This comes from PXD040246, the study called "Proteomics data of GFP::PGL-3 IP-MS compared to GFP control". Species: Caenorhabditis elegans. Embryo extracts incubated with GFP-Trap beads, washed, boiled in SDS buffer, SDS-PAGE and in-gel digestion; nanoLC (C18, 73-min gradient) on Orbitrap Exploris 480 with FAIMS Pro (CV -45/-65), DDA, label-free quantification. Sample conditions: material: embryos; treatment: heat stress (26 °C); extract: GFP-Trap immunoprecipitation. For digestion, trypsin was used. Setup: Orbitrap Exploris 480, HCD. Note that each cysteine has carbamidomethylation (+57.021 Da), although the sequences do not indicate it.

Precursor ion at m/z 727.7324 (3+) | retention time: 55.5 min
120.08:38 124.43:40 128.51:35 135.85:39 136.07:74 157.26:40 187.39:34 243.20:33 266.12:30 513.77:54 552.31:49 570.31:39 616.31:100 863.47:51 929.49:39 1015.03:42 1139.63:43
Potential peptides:
* NGRPLPVEYLLVDVPAGM[+15.9949]PK - 90%
PTMs: oxidation on M18
Chemical formula: C99H161N25O28S
Matched intensity: 58%
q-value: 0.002
Observed mass: 2180.175 Da
What each peak is: 616.31 = y6+; 929.49 = y9+; 863.47 = b8+; 513.77 = b9++; 1139.63 = b10+; 570.31 = b10++; 552.31 = y6-CH4SO+; 136.07 = imm. Y